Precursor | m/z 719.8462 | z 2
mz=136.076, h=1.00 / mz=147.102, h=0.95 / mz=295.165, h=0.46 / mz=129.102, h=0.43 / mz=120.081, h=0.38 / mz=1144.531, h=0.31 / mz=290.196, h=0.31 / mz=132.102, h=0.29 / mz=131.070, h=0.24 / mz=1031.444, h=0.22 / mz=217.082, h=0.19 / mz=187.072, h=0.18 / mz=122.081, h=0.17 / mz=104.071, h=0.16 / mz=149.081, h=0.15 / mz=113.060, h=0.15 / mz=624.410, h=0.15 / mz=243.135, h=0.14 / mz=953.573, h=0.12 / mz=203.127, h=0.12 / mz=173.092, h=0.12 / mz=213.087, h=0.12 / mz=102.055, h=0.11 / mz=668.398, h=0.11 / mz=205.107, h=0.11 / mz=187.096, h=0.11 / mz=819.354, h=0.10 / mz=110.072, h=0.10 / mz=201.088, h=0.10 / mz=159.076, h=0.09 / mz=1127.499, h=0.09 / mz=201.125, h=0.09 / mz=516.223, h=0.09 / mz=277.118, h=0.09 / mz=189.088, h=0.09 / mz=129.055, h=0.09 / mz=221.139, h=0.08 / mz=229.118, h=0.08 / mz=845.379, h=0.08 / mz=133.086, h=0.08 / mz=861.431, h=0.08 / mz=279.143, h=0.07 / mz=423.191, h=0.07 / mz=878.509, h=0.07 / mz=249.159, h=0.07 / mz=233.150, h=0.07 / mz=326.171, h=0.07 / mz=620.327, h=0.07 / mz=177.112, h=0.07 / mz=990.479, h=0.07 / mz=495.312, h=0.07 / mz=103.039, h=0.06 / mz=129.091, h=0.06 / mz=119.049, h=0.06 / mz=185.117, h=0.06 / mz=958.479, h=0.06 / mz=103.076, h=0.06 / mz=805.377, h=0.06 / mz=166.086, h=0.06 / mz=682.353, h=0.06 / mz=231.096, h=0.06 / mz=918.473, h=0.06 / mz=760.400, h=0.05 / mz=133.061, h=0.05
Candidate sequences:
* GEFEKNNPDLYL (confidence 90%)
Modified residues: none | Bond coverage: 5 of 11 | Source protein: Deoxyribonuclease TATDN1 (TATDN1, Q6P1N9) | Position in protein: 82-93
Annotation: imm(E) (102.055), imm(F) (120.081), y1+ (132.102), imm(Y) (136.076), a2+ (159.076), b2+ (187.072), y2+ (295.165), internal PDL (326.171), b9++ (516.223), y5+ (620.327), b7+ (819.354), b9+ (1031.444), b10-NH3+ (1127.499), b10+ (1144.531)

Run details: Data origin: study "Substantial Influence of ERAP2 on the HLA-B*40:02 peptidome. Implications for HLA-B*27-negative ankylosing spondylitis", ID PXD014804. The sample originates from Homo sapiens. The sample: strain: HMy2.C1R transfected with HLA-B*40:02; material: B lymphoblastoid cells; extract: HLA class I-bound peptides (W6/32 immunoaffinity, acid elution). These are peptides measured without any protease digest. Precursors were fragmented using HCD; instrument: Q Exactive.